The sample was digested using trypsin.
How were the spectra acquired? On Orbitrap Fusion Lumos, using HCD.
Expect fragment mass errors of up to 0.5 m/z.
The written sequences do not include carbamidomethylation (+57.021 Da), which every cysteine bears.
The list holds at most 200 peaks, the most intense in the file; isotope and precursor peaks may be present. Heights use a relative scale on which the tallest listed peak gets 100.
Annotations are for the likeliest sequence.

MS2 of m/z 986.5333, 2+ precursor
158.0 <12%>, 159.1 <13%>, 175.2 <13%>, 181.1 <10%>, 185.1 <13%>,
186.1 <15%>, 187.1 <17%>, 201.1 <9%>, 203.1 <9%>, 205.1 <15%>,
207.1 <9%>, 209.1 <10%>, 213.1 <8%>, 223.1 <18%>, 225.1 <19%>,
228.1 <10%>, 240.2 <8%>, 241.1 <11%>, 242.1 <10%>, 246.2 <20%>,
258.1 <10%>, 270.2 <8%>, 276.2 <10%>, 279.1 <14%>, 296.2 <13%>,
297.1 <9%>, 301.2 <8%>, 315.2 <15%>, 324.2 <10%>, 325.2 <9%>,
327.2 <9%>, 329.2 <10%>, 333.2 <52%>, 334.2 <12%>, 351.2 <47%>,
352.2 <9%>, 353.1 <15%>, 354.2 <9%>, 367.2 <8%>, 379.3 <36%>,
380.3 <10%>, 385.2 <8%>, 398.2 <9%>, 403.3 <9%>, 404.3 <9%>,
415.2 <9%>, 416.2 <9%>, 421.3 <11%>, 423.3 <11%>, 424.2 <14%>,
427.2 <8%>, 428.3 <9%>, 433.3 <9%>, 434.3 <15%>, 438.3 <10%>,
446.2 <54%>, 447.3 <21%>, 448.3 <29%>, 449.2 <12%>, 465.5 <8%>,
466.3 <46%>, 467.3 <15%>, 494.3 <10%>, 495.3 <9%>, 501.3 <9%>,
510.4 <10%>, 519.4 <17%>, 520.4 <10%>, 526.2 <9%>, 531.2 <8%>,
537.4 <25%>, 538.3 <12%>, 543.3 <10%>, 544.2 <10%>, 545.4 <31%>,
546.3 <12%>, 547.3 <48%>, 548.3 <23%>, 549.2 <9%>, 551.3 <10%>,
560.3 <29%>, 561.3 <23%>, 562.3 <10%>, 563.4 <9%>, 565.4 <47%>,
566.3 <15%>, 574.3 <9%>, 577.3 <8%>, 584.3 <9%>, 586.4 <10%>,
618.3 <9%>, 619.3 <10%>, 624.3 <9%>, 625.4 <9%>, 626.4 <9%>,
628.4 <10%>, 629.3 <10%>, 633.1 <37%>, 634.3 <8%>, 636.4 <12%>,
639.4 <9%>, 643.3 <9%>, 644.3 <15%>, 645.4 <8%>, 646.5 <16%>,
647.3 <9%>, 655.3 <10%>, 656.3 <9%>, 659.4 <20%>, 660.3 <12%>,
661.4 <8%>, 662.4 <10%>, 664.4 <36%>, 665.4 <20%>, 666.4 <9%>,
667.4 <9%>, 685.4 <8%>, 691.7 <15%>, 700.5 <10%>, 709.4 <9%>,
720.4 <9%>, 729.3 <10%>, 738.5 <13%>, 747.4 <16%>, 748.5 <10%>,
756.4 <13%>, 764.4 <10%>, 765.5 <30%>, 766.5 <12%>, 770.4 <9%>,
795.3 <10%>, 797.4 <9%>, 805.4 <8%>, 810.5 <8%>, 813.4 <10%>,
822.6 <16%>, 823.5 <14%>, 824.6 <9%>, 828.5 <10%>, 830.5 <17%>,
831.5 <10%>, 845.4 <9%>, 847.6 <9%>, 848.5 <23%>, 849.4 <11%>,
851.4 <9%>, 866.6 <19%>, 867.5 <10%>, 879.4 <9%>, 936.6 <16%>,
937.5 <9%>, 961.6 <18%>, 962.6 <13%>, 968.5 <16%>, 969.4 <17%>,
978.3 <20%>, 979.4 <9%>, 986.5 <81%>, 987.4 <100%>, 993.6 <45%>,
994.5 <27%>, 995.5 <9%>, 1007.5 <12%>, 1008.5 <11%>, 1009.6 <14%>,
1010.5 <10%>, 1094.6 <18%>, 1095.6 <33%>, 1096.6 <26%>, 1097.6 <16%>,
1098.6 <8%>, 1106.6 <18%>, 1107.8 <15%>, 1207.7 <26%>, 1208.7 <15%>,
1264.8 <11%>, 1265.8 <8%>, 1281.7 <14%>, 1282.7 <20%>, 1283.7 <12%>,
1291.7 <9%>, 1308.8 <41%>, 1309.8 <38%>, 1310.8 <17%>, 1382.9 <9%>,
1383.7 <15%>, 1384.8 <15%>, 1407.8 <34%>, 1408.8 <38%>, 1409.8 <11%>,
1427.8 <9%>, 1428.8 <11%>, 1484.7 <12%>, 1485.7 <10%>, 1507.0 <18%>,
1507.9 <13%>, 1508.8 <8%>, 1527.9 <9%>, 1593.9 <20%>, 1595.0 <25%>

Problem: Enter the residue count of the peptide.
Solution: 20 residues in total.

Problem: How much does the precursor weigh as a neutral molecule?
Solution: With 1.00728 as the proton mass, (m/z − 1.00728) × 2 = 1971.052 Da.

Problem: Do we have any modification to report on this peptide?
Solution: None.

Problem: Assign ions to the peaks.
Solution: 276.2 (y2), 333.2 (y3), 446.2 (y4), 545.4 (y5), 936.6 (y9), 993.6 (y10), 1106.6 (y11), 1207.7 (y12), 1308.8 (y13), 1407.8 (y14), 1507.0 (y15), 1593.9 (y16), 379.3 (b4), 466.3 (b5), 565.4 (b6), 664.4 (b7), 866.6 (b9), 1264.8 (b14), 1427.8 (b15), 315.2 (y3-H2O), 428.3 (y4-H2O), 448.3 (b5-H2O), 646.5 (b7-H2O), 848.5 (b9-H2O), 961.6 (b10-H2O), 438.3 (a5), 537.4 (a6), 636.4 (a7), 547.3 (b6-H2O or b12 2+), 765.5 (y7 or b8), 380.3 (b4 iso1), 447.3 (y4 iso1), 449.2 (b5-H2O iso1), 467.3 (b5 iso1), 546.3 (y5 iso1), 566.3 (b6 iso1), 665.4 (b7 iso1), 849.4 (b9-H2O iso1), 867.5 (b9 iso1), 937.5 (y9 iso1), 962.6 (b10-H2O iso1), 994.5 (y10 iso1), 1107.8 (y11 iso1), 1208.7 (y12 iso1), 1265.8 (b14 iso1), 1309.8 (y13 iso1), 1507.9 (y15 iso1)

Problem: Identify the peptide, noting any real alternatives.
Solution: LGAHSVVTTLGGNGYVIGEK (0.99)

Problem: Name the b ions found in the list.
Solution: b4, b5, b6, b7, b9, b14 and b15.

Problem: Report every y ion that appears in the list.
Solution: y2, y3, y4, y5, y9, y10, y11, y12, y13, y14, y15 and y16.